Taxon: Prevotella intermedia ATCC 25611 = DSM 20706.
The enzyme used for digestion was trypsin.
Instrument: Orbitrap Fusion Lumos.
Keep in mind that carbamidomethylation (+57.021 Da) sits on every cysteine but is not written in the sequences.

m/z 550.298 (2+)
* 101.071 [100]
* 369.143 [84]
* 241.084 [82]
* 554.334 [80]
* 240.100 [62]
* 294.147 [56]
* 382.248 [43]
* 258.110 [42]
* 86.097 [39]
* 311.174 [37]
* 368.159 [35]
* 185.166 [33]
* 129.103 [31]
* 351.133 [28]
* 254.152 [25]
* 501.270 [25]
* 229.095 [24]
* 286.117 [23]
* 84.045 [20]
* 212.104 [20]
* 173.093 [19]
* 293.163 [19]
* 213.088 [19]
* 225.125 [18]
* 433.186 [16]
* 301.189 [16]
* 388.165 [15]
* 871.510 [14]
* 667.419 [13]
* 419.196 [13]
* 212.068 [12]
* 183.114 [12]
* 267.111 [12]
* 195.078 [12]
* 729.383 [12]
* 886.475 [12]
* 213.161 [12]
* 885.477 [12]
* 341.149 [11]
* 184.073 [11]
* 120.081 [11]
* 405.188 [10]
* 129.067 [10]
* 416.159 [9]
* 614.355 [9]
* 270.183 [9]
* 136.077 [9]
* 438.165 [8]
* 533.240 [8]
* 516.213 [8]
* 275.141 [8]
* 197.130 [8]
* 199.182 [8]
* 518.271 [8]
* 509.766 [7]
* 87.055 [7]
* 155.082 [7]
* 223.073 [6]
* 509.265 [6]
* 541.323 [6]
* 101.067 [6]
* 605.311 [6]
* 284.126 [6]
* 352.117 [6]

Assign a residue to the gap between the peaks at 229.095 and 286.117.
Subtraction gives 57.022, which matches the residue mass of glycine (G) (57.021).

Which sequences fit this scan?
NNGFIPGVKPG
Assignment confidence: near certain

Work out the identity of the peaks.
y2 +PG 173.09 | y3 +K 301.19 | y6 +PGV 554.33 | y7 +I 667.42 | y9 +GF 871.51 | b2 +NN 229.10 | b3 +G 286.12 | b4 +F 433.19 | y2-H2O 155.08 | y4-H2O 382.25 | b2-NH3 212.07 | b4-NH3 416.16 | a1 87.06 | a4 405.19 | internal PGV 254.15 | L/I immonium 86.10 | F immonium 120.08

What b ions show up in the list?
b2, b3 and b4.